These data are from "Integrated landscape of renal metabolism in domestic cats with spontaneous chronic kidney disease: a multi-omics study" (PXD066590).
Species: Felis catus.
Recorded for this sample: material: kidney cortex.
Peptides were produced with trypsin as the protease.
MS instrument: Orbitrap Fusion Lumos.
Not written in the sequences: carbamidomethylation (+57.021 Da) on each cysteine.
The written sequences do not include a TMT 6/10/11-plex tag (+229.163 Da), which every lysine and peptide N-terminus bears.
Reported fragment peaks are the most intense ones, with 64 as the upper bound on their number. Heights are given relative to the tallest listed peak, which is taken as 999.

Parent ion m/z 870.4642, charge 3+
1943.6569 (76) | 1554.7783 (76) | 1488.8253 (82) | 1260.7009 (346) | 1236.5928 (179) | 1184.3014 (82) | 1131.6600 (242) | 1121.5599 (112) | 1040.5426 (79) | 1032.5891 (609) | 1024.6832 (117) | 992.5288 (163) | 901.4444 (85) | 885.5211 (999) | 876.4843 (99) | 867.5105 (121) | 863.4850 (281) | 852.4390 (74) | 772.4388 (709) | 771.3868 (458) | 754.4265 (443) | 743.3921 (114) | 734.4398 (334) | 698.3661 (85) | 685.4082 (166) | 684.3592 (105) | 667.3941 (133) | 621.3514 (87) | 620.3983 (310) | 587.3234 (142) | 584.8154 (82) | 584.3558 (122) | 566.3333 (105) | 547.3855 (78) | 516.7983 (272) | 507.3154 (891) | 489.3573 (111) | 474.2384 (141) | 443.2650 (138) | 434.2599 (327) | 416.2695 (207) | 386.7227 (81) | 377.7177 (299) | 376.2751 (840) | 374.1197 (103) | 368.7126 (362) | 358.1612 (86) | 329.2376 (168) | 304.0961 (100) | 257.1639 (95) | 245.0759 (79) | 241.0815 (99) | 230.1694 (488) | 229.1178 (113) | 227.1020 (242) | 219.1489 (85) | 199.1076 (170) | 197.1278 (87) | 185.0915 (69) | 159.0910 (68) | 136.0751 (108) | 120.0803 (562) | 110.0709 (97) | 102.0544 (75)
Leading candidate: VSPATSLFVELDEEENLMK
Estimated confidence: firm, 99%
Modified residues: only the fixed ones
Molecular formula: C110[13C]8H191N23[15N]2O38S
Calculated mass: 2608.3712 Da
Mass error: -0.2 ppm
Share of listed intensity explained: 65%
Bond coverage: 17 of 18
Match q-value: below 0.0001
Order not fixed by the main ion series: P3-A4
Fragment assignments:
ion	m/z
imm(E)	102.05
imm(F)	120.08
internal-SP	185.09
internal-VE	229.12
cleaved tag	230.17
internal-DE	245.08
b1	329.24
internal-ELD	358.16
internal-DEE	374.12
y1	376.28
b2	416.27
y2	507.32
b4	584.36
y3	620.40
b5-H2O	667.39
b5	685.41
y4	734.44
b6-H2O	754.43
b6	772.44
y5	863.49
b7-H2O	867.51
b7	885.52
y6	992.53
b8	1032.59
y7	1121.56
b9	1131.66
y8	1236.59
b10	1260.70